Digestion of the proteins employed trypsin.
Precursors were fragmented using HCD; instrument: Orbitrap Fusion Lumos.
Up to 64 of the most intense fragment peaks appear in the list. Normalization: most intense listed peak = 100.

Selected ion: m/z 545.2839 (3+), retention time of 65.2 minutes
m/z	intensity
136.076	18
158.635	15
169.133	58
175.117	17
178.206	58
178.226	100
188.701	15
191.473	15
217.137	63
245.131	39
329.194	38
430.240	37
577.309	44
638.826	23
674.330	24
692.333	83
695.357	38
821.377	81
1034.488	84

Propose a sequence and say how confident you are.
{"IMLK(gg)NVEDFTGPR": "secure"}

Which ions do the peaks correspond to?
y1 175.117, y3 329.194, y4 430.240, y5 577.309, y6 692.333, y7 821.377, y9 1034.488, y11^2 695.357, b2 245.131, y6-18 674.330, a2 217.137